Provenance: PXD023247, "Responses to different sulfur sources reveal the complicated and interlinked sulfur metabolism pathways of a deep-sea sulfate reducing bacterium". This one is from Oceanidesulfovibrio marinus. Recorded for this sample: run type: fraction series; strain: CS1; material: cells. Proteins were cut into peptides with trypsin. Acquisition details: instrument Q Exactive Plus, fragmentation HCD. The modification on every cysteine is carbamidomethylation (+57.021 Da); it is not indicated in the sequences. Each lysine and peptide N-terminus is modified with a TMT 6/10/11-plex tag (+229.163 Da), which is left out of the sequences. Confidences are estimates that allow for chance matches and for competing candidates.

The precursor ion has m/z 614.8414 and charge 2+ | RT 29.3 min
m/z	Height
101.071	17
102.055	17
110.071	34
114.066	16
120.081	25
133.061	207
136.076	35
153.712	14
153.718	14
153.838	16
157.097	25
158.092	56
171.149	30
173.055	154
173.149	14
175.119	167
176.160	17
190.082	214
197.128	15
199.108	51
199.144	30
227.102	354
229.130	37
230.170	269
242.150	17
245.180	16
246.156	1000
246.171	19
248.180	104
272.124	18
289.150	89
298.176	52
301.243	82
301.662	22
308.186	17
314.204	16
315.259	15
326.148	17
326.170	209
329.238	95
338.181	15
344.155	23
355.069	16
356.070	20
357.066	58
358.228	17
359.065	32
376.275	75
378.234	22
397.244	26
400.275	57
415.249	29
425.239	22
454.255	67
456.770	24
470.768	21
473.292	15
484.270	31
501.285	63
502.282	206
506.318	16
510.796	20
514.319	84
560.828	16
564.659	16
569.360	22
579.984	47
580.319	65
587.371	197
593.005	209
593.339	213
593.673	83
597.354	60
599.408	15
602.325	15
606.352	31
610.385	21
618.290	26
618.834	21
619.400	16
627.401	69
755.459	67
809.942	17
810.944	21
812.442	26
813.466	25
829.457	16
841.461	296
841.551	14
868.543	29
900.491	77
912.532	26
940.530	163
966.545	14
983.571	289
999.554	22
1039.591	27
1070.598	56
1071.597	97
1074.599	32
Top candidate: GQSIPEVVGN 0.99
Modified residues: only the fixed ones; Molecular formula: C50[13C]4H90N13[15N]O18; Theoretical neutral mass: 1227.6662 Da; Share of listed intensity explained: 31%; Protein match: Carbon starvation protein A (DQK91_07915, A0A6P1ZIV6); Organism: Oceanidesulfovibrio marinus; Neutral mass: 1227.668 Da; Stretches of unproven order: G1-Q2, I4-E6
Fragment ions:
imm Q 101.071
imm E 102.055
y1 133.061
y2-NH3 173.055
y2 190.082
intact tag 230.170
y3-NH3 272.124
y3 289.150
internal-SIP 298.176
internal-PEV 326.170
b2-H2O 397.244
b2 415.249
internal-PEVV 425.239
b3-H2O 484.270
b3 502.282
b4-H2O 597.354
a6 813.466
b6 841.461
a7 912.532
b7 940.530
b8 1039.591